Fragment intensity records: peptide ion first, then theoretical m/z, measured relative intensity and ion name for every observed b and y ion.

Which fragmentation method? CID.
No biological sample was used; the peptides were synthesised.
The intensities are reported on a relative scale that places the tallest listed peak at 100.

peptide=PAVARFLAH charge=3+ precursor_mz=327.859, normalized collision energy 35
156.077|25.0 [y(1)]
169.097|11.0 [b(2)]
227.114|4.0 [y(2)]
248.156|3.0 [b(5)^2+]
268.166|2.0 [b(3)]
322.187|3.0 [y(5)^2+]
357.706|9.0 [y(6)^2+]
378.232|7.0 [b(7)^2+]
407.240|74.0 [y(7)^2+]
413.750|15.0 [b(8)^2+]
442.759|100.0 [y(8)^2+]
487.266|2.0 [y(4)]

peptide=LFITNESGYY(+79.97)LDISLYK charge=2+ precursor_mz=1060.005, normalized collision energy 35
310.176|6.0 [y(2)]
374.244|6.0 [b(3)]
423.260|5.0 [y(3)]
475.292|7.0 [b(4)]
510.292|45.0 [y(4)]
547.762|2.0 [y(8)^2+]
589.334|5.0 [b(5)]
623.376|15.0 [y(5)]
629.294|4.0 [y(9)^2+]
657.805|4.0 [y(10)^2+]
701.321|15.0 [y(11)^2+]
718.377|16.0 [b(6)]
738.403|27.0 [y(6)]
805.409|14.0 [b(7)]
822.863|12.0 [y(13)^2+]
851.487|25.0 [y(7)]
862.430|20.0 [b(8)]
873.387|28.0 [y(14)^2+]
929.929|42.0 [y(15)^2+]
1003.463|18.0 [y(16)^2+]
1025.494|21.0 [b(9)]
1094.517|53.0 [y(8)]
1257.580|31.0 [y(9)]
1268.523|15.0 [b(10)]
1314.602|68.0 [y(10)]
1381.608|12.0 [b(11)]
1401.634|100.0 [y(11)]
1496.635|17.0 [b(12)]
1530.676|18.0 [y(12)]
1609.719|23.0 [b(13)]
1644.719|30.0 [y(13)]
1696.751|4.0 [b(14)]
1745.767|20.0 [y(14)]
1809.835|4.0 [b(15)]
1858.851|3.0 [y(15)]
1972.898|2.0 [b(16)]

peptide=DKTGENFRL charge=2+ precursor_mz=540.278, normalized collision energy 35
244.129|27.0 [b(2)]
288.203|3.0 [y(2)]
345.177|10.0 [b(3)]
402.198|3.0 [b(4)]
418.717|3.0 [y(7)^2+]
435.271|5.0 [y(3)]
474.730|34.0 [b(8)^2+]
482.764|76.0 [y(8)^2+]
531.241|92.0 [b(5)]
549.314|17.0 [y(4)]
645.284|2.0 [b(6)]
678.357|7.0 [y(5)]
735.378|59.0 [y(6)]
792.352|2.0 [b(7)]
836.426|100.0 [y(7)]
948.453|2.0 [b(8)]

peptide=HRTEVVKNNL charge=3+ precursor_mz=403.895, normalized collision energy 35
132.102|8.6 [y(1)]
198.111|2.9 [b(3)^2+]
246.145|5.7 [y(2)]
262.632|40.0 [b(4)^2+]
294.167|8.6 [b(2)]
312.167|34.3 [b(5)^2+]
343.713|5.7 [y(6)^2+]
360.188|100.0 [y(3)]
361.701|42.8 [b(6)^2+]
395.215|11.4 [b(3)]
425.748|17.1 [b(7)^2+]
482.770|40.0 [b(8)^2+]
488.283|20.0 [y(4)]
524.258|8.6 [b(4)]
536.809|17.1 [y(9)^2+]
539.791|74.3 [b(9)^2+]
587.351|17.1 [y(5)]
623.326|14.3 [b(5)]
686.420|5.7 [y(6)]
722.394|11.4 [b(6)]

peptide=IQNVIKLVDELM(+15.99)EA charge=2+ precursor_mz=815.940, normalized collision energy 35
242.150|3.0 [b(2)]
356.193|6.0 [b(3)]
366.133|20.0 [y(3)]
405.266|1.0 [b(7)^2+]
455.261|18.0 [b(4)]
479.217|18.0 [y(4)]
532.271|2.0 [y(9)^2+]
568.345|23.0 [b(5)]
576.835|2.0 [b(10)^2+]
588.813|3.0 [y(10)^2+]
608.260|10.0 [y(5)]
633.377|4.0 [b(11)^2+]
638.347|5.0 [y(11)^2+]
695.368|6.0 [y(12)^2+]
696.440|17.0 [b(6)]
706.895|18.0 [b(12)^2+]
723.287|57.0 [y(6)]
759.398|17.0 [y(13)^2+]
771.416|63.0 [b(13)^2+]
809.524|2.0 [b(7)]
908.593|100.0 [b(8)]
935.439|18.0 [y(8)]
1023.620|28.0 [b(9)]
1063.534|24.0 [y(9)]
1152.662|30.0 [b(10)]
1176.618|25.0 [y(10)]
1265.746|36.0 [b(11)]
1275.687|4.0 [y(11)]
1389.729|20.0 [y(12)]
1412.782|15.0 [b(12)]

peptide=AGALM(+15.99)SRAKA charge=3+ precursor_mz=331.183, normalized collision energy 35
129.066|11.0 [b(2)]
200.103|4.0 [b(3)]
266.664|2.0 [y(5)^2+]
313.187|5.0 [b(4)]
340.181|6.0 [y(6)^2+]
387.700|2.0 [b(8)^2+]
396.723|29.0 [y(7)^2+]
432.242|83.0 [y(8)^2+]
451.747|3.0 [b(9)^2+]
460.222|2.0 [b(5)]
460.753|100.0 [y(9)^2+]

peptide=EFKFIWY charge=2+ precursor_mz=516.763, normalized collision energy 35
182.081|100.0 [y(1)]
277.118|1.6 [b(2)]
368.160|82.3 [y(2)]
405.213|3.2 [b(3)]
426.226|21.0 [b(6)^2+]
452.242|1.6 [y(6)^2+]
481.245|8.1 [y(3)]
628.313|3.2 [y(4)]
665.366|8.1 [b(5)]
756.408|6.5 [y(5)]
851.445|38.7 [b(6)]

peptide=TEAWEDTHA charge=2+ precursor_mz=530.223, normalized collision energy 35
222.098|1.0 [y(4)^2+]
227.114|2.0 [y(2)]
231.098|47.0 [b(2)]
302.135|22.0 [b(3)]
328.162|9.0 [y(3)]
379.659|2.0 [y(6)^2+]
415.177|7.0 [y(7)^2+]
443.188|18.0 [y(4)]
479.699|2.0 [y(8)^2+]
485.699|9.0 [b(8)^2+]
488.214|14.0 [b(4)]
572.231|34.0 [y(5)]
617.257|6.0 [b(5)]
732.284|6.0 [b(6)]
758.310|37.0 [y(6)]
829.348|100.0 [y(7)]
833.331|1.0 [b(7)]